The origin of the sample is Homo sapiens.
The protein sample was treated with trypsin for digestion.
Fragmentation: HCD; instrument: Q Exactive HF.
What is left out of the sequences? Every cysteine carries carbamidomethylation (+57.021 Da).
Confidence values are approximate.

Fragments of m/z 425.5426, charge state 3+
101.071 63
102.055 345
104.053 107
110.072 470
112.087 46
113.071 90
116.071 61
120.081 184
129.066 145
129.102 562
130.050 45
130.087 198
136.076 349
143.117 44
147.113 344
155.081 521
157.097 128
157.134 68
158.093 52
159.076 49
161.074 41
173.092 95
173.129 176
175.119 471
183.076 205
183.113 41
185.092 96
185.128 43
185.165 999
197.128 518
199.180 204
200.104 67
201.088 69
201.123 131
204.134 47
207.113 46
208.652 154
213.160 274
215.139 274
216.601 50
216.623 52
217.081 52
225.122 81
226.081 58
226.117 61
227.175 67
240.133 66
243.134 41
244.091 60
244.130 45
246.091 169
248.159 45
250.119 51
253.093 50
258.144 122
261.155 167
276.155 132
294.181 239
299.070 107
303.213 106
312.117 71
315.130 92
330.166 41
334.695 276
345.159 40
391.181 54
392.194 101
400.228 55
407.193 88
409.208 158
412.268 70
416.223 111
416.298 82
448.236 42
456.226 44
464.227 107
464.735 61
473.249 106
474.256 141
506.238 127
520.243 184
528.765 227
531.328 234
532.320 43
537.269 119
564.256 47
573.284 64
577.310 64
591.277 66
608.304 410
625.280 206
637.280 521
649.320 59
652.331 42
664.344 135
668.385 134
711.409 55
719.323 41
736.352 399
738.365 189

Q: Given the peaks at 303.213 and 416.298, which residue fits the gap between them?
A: Gap 113.085: leucine or isoleucine (L/I), residue mass 113.084.

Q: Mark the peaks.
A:
- 175.119: y1 +R
- 303.213: y2 +K
- 416.298: y3 +I
- 208.652: y3(2+)
- 531.328: y4 +D
- 668.385: y5 +H
- 334.695: y5(2+)
- 416.223: y6(2+) +Y
- 473.249: y7(2+) +N
- 573.284: y9(2+) +AE
- 201.088: b2 +EA
- 158.093: y1-NH3
- 464.735: y7-NH3(2+)
- 528.765: y8-H2O(2+)
- 183.076: b2-H2O
- 312.117: b3-H2O
- 102.055: a1
- 173.092: a2
- 315.130: AEN internal
- 110.072: Imm-H
- 112.087: Imm-R-NH3
- 136.076: Imm-Y

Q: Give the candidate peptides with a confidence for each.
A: EAENYHDIKR, probability 0.99